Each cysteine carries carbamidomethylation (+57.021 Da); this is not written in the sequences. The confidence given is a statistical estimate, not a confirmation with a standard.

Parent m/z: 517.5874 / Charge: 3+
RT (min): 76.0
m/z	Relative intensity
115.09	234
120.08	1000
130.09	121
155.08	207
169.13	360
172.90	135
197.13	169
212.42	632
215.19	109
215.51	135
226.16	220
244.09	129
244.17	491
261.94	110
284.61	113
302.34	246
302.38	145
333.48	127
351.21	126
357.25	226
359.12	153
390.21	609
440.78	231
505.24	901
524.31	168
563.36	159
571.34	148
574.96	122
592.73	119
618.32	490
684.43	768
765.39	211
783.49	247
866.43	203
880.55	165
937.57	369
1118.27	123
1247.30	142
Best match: AALDQDATFLDTNR (confidence 0.90)
Formula: C65H103N19O25
Calculated mass: 1549.7372 Da
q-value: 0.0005
Protein match: ATP-dependent permease MDL1, mitochondrial (MDL1, P33310)
Protein's organism: Saccharomyces cerevisiae
Measured neutral mass: 1549.740 Da
Fragment assignments: 115.09: a_2, 120.08: immonium F, 359.12: internal-DQD, 390.21: y_3, 505.24: y_4, 618.32: y_5, 765.39: y_6, 866.43: y_7

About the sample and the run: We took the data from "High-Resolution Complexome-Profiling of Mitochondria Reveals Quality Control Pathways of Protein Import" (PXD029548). Species of origin: Saccharomyces cerevisiae. Experimental condition: material: isolated mitochondria; extract: digitonin-solubilised protein complexes, blue native gel slice; fraction: gel slice 113. Protease: trypsin. Data were collected on Orbitrap Exploris 480.